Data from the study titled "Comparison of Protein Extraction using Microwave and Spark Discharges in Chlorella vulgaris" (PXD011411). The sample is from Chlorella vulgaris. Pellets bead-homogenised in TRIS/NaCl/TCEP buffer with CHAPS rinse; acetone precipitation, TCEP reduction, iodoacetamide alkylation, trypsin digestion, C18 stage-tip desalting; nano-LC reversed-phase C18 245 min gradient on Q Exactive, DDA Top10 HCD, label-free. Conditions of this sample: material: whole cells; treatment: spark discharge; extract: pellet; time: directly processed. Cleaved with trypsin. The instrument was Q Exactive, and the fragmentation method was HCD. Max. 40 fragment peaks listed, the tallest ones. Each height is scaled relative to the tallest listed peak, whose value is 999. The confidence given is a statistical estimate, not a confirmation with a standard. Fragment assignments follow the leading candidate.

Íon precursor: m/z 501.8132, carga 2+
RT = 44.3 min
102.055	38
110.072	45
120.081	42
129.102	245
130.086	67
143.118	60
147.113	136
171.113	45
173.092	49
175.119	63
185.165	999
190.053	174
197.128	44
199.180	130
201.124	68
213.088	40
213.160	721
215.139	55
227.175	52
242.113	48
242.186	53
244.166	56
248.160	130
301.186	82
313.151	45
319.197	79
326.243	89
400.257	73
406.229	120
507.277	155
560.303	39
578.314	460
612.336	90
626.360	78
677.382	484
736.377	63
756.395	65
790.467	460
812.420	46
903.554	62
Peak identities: y_1 (147.113) | y_2 (248.160) | y_3 (319.197) | y_4 (406.229) | y_5 (507.277) | y_6 (578.314) | y_7 (677.382) | y_8 (790.467) | y_9 (903.554) | b_2 (213.160) | b_3 (326.243) | y_1-H2O (129.102) | y_1-NH3 (130.086) | y_3-H2O (301.186) | y_6-H2O (560.303) | a_2 (185.165) | int. VA-CO (143.118) | int. VA (171.113) | int. AT (173.092) | int. LI-CO (199.180) | int. LI (227.175)
Candidates: {"VLIVATSATK": 0.99}
Monoisotopic mass: 1001.6121 Da
Matched intensity: 80%
Backbone bonds with an ion: 9 of 9
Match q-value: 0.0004
Measured neutral mass: 1001.612 Da
Stretches of unproven order: none